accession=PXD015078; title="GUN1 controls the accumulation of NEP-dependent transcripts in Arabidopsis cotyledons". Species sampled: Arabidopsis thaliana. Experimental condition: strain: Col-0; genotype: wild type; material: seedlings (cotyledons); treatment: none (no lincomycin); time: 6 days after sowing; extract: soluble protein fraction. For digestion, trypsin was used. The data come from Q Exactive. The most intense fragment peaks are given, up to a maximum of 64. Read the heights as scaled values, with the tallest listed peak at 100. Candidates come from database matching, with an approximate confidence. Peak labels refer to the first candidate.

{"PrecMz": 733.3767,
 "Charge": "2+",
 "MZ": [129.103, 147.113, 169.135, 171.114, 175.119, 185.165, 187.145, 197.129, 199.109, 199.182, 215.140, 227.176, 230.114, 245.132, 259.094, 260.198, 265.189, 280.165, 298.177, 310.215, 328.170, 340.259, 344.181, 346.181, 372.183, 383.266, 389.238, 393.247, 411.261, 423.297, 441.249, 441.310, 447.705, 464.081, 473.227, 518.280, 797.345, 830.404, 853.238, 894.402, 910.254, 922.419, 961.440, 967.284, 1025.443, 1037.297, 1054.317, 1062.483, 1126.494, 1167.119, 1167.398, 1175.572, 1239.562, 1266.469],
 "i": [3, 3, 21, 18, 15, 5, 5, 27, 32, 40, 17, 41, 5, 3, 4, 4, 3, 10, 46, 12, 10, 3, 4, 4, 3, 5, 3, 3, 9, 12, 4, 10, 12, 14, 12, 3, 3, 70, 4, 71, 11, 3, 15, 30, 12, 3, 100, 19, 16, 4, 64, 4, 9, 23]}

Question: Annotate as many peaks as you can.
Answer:
y1 175.119
a2 199.182
b2 227.176
ITM-H2O internal 328.170
b3 340.259
ITM internal 346.181
b4-H2O 423.297
b4 441.310
y8++ 447.705
y7 797.345
y8-CH4SO 830.404
y8 894.402
y9-CH4SO 961.440
y9 1025.443
y10 1126.494
y11-CH4SO 1175.572
y11 1239.562

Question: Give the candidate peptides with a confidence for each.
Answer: LIITMPASM(ox)STER (0.99)

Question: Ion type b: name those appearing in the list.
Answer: b2, b3 and b4.